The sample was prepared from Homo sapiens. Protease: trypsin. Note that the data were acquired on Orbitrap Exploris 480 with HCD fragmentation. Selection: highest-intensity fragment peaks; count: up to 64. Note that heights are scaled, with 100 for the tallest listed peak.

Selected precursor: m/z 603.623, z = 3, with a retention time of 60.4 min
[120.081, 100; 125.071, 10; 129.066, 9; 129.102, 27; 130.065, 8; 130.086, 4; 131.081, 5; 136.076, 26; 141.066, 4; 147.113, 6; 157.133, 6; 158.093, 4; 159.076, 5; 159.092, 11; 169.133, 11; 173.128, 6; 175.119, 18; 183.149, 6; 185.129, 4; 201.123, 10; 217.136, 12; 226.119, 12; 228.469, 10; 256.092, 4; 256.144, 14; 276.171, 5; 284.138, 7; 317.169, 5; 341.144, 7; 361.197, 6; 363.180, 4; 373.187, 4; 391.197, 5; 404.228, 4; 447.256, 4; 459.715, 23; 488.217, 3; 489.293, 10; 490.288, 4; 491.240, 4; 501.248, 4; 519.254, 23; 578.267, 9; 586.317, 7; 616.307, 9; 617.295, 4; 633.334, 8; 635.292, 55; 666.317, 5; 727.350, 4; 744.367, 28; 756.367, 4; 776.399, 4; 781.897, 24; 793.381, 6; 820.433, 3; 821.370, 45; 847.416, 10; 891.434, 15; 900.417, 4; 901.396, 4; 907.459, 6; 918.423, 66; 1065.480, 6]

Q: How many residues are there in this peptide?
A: Residues: 16.

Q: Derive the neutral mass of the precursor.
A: Evaluating 3 × (m/z − 1.00728) gives 1807.847 Da.

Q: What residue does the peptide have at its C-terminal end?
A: Residue: arginine (R).

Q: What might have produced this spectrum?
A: GAFKDPQFPWGSQGMR
P(correct): 0.99
Alternative assignments: none

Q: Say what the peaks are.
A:
| m/z | ion |
|---|---|
| 120.081 | immonium F |
| 129.066 | b2 |
| 158.093 | y1-NH3 |
| 159.092 | immonium W |
| 175.119 | y1 |
| 226.119 | int(PQ) |
| 256.144 | int(PW-CO) |
| 276.171 | int(FK) |
| 284.138 | int(PW) |
| 341.144 | int(DPQ) |
| 363.180 | y3 |
| 373.187 | int(PQF) |
| 391.197 | int(FKD) |
| 404.228 | b4 |
| 459.715 | y8++ |
| 488.217 | int(DPQF) |
| 491.240 | y4 |
| 501.248 | b5-H2O |
| 519.254 | b5 |
| 578.267 | y5 |
| 616.307 | b6 |
| 635.292 | y6 |
| 744.367 | b7 |
| 821.370 | y7 |
| 891.434 | b8 |
| 900.417 | y8-H2O |
| 901.396 | y8-NH3 |
| 918.423 | y8 |

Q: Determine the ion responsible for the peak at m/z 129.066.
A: m/z 129.066 is b2: the first 2 residues (GA), charge 1+.

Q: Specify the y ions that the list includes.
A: y1, y3, y4, y5, y6, y7 and y8.

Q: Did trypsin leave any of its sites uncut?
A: Missed after K4; count 1.